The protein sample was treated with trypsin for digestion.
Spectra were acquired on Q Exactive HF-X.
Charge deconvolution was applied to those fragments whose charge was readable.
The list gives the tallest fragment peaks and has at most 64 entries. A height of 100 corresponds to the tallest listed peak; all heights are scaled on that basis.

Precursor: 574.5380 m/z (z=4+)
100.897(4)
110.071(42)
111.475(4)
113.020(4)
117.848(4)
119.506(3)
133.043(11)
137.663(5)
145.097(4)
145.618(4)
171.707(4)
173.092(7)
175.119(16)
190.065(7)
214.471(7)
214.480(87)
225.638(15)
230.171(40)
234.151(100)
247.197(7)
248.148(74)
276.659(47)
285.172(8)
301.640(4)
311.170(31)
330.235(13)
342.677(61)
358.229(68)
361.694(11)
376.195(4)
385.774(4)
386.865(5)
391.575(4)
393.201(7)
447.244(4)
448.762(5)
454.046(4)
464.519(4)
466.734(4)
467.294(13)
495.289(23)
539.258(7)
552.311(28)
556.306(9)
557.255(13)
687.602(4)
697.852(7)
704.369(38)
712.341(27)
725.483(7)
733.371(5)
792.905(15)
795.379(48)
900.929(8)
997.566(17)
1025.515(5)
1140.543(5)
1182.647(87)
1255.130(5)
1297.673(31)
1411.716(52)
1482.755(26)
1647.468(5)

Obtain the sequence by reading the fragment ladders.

A precursor at m/z 574.5380 with charge 4+ means a neutral mass of 2294.123 Da.

Here is the y series, read from the C-terminus and starting from water plus a proton (19.018):
y1 175.119: +156.101 = R
y3 376.195: +201.076 = a gap that fits N + S (order open)
y4 539.258: +163.063 = Y
y6 997.566: +458.308 = a gap that fits K(+229.16) + T (order open)
y8 1182.647: +185.081 = a gap that fits A + N, or G + Q (order open)
y9 1297.673: +115.026 = D
y10 1411.716: +114.043 = N
y11 1482.755: +71.039 = A
From the end of the y ladder to the whole peptide (MH+): 812.38 = a gap that this step does not resolve

Starting from a proton (1.007), the b series reads from the N-terminus:
b1 358.229: +357.222 = Q with the terminal +229.16
b2 495.289: +137.060 = H
b3 552.311: +57.022 = G
b4 712.341: +160.030 = C(+57.02)

The complement of y 1482.755 lies 101.04 from b 712.341: T

So far the sequence reads (+229.16)-QHGC(+57.02)TAND(185.081 Da)(458.308 Da)Y(201.076 Da)R, with masses in place of the unread parts.

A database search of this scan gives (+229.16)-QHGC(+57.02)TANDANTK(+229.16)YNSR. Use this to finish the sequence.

185.081: AN, 185.080 by calculation
458.308: TK(+229.16), 458.306 by calculation
201.076: NS, 201.075 by calculation
The whole peptide comes to 2294.123 Da, against 2294.123 measured.

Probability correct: 99%
Marked peaks: 110.07 imm. H, 133.04 imm. C(cam), 145.10 int TA-CO, 173.09 int TA, 175.12 y1, 230.17 intact tag, 248.15 b2^2, 276.66 b3^2, 330.24 a1, 358.23 b1, 376.20 y3, 448.76 y5^2, 467.29 a2, 495.29 b2, 539.26 y4, 552.31 b3, 556.31 y7^2, 557.26 b8^2, 697.85 y10-NH3^2, 712.34 b4, 733.37 y11-NH3^2, 795.38 b5-H2O, 900.93 y14^2, 997.57 y6, 1182.65 y8, 1297.67 y9, 1411.72 y10, 1482.76 y11